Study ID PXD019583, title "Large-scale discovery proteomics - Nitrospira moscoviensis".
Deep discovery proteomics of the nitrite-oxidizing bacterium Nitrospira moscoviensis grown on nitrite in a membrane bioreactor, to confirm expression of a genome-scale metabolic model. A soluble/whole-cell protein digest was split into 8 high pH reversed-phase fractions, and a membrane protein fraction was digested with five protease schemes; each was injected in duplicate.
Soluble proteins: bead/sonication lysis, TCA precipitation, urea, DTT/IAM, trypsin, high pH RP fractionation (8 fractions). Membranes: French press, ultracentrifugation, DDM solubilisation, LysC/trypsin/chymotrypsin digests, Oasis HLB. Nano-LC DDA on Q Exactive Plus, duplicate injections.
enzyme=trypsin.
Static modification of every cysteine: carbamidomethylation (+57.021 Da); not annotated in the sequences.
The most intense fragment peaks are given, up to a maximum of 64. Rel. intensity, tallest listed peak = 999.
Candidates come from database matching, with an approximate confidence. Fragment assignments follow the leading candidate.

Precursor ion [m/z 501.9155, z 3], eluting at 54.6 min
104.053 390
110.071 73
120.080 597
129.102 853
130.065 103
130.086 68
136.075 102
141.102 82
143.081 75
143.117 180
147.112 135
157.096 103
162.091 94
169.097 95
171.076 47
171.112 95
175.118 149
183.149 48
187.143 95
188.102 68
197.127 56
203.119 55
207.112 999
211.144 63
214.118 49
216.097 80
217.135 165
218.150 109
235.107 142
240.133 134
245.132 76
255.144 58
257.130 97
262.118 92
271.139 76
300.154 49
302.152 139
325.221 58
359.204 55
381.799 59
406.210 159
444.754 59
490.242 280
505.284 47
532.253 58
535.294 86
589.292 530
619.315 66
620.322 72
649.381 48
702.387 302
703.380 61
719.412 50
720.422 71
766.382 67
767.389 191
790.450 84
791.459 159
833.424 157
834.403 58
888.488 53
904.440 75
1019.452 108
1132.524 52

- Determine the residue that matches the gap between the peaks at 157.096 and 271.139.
  A gap of 114.043 fits asparagine (N), residue mass 114.043.

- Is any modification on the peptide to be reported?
  No reportable modification.

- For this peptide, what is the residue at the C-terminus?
  That is arginine (R).

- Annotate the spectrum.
  175.118 y_1 | 532.253 y_4 | 589.292 y_5 | 833.424 y_7 | 904.440 y_8 | 157.096 b_2 | 271.139 b_3 | 129.102 a_2 | 300.154 internal LDA | 302.152 internal MIG | 104.053 imm. M | 110.071 imm. H | 136.075 imm. Y

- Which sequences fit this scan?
  GVNTLDAMIGYHGR (99%)

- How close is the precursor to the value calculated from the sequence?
  The calculated value is m/z 501.9173, and the resulting error is -3.5 ppm.

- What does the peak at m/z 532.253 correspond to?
  mz=532.253; ion=y_4; description=the last 4 residues (YHGR), charge 1+